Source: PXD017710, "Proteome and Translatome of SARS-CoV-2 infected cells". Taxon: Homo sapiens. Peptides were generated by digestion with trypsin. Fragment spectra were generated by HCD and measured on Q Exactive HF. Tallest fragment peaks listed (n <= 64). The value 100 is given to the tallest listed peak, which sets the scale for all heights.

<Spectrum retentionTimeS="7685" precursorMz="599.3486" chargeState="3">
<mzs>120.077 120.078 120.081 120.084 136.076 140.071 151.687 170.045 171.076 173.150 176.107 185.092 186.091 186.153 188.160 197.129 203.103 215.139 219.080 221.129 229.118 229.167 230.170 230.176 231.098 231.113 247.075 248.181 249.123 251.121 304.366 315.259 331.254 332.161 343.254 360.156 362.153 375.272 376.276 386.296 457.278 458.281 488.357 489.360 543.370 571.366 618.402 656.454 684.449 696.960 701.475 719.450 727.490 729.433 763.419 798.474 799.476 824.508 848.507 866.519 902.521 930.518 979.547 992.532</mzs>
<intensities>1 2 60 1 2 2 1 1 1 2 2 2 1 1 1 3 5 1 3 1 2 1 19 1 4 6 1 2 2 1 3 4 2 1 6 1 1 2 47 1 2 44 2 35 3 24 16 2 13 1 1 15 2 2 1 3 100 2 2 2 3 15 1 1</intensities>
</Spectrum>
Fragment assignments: y1 at 376.28, y2 at 489.36, y3 at 618.40, y4 at 719.45, y5 at 866.52, b1 at 343.25, b2 at 458.28, b3 at 571.37, b4 at 684.45, b5 at 799.48, b6 at 930.52, y5-H2O at 848.51, y6-H2O at 979.55, a1 at 315.26, a3 at 543.37, a4 at 656.45, a6 at 902.52, int(TE-CO) at 203.10, int(DM-CO) at 219.08, int(FT-CO) at 221.13, int(DI) at 229.12, int(TE) at 231.10, int(FT-H2O) at 231.11, int(DM) at 247.08, int(FT) at 249.12, int(LDM) at 360.16, imm. F at 120.08, whole tag at 230.17
Best candidate: (tmt)-LDILDMFTEIK(tmt)
Probability: 0.99
Lower-ranked matches: none
Molecular formula: C77[13C]8H140N14[15N]2O23S
Precursor error: +1.8 ppm
Intensity explained: 88%
Backbone bonds with an ion: 10 of 10
Protein match: Adenylosuccinate synthetase isozyme 2 (ADSS2, P30520)
Protein positions: 363-373
Protein's organism: Homo sapiens
Precursor neutral mass: 1795.024 Da